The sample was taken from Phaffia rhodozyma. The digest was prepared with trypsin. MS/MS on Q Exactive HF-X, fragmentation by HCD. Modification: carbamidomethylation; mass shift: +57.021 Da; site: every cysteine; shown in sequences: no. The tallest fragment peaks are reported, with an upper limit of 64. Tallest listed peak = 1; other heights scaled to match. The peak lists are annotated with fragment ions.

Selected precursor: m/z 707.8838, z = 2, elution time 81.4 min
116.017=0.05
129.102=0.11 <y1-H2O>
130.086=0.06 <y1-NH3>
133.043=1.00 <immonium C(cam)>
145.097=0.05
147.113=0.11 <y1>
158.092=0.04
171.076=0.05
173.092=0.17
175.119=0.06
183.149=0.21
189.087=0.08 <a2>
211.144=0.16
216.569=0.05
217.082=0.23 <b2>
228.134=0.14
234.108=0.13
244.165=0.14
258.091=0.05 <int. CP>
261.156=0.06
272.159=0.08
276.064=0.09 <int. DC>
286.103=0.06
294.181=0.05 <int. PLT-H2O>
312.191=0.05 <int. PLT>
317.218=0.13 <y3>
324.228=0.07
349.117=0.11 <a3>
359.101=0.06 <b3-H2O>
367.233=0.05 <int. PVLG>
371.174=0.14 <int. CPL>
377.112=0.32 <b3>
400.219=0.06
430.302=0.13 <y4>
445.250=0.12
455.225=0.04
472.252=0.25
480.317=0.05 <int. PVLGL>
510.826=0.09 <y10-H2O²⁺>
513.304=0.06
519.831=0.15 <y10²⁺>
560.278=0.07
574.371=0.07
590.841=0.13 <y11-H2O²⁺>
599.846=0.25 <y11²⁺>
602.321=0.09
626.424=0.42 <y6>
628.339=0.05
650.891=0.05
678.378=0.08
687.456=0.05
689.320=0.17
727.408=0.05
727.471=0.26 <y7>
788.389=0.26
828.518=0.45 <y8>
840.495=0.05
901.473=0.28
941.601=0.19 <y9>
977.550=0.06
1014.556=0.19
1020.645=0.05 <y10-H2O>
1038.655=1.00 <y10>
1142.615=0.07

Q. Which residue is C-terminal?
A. Lysine, i.e. K.

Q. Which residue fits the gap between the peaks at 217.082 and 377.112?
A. With a residue mass of 160.031, cysteine (C) with carbamidomethylation matches the gap of 160.030.

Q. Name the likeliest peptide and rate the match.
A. {"TDCPLTTPVLGLK": "high"}
Probable second peptide in the scan: LPLLHIVGVPNNK (2+, m/z 707.43): b2 211.144, y2 261.156, b3 324.228, y4 472.252, b5 574.371, y6 628.339, b6 687.456, y7 727.408, y8 840.495, y9 977.550